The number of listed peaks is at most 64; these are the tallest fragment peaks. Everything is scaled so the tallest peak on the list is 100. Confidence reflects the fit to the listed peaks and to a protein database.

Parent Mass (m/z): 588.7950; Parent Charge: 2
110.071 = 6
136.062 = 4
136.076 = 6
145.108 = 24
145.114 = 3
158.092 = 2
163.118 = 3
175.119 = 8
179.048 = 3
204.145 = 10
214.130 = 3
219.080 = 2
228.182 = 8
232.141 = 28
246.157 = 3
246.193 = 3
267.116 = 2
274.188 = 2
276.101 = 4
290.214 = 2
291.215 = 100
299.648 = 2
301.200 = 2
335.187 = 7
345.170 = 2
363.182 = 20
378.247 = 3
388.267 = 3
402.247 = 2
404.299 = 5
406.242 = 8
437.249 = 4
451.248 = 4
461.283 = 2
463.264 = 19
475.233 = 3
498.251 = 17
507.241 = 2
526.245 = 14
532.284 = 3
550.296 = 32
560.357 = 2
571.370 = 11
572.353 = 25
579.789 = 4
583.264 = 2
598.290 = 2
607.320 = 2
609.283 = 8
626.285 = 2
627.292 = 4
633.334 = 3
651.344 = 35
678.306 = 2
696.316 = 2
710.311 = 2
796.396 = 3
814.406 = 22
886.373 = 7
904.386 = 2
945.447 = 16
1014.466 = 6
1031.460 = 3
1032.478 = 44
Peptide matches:
1. (itraq4)-SMYTSGDK(itraq4) (prob. 0.99)
Modified residues: an iTRAQ 4-plex tag on the N-terminus and an iTRAQ 4-plex tag on K8
Formula: C44[13C]6H81N11[15N]2O17S
Theoretical neutral mass: 1175.5736 Da
Intensity explained: 67%
Cleavages seen: 7 of 7
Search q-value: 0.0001
Source protein: A-kinase anchor protein 4 (Akap4, Q60662)
Location: 250-257
Taxon: Mus musculus
Stretches of unproven order: none
Explained peaks:
ion	m/z
y1+ +K(itraq4)	291.215
y2+ +D	406.242
y3+ +G	463.264
y4+ +S	550.296
y5+ +T	651.344
y6+ +Y	814.406
y7+ +M	945.447
b1+ +(itraq4)-S	232.141
b2+ +M	363.182
b3+ +Y	526.245
b4+ +T	627.292
b7+ +SGD	886.373
y1-NH3+	274.188
y4-H2O+	532.284
y5-H2O+	633.334
y6-H2O+	796.396
b2-H2O+	345.170
b4-H2O+	609.283
b5-H2O+	696.316
a1+	204.145
a2+	335.187
a3+	498.251
precursor-H2O++	579.789
imm. Y	136.076
tag ion	145.108

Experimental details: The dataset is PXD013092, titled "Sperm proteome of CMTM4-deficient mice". The sample was prepared from Mus musculus. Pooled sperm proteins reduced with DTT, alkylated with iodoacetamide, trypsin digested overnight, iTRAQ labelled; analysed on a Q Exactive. Conditions of this sample: material: sperm; itraq mix: Cmtm4 knockout and wild type. Protein cleavage by trypsin. The instrument used was Q Exactive.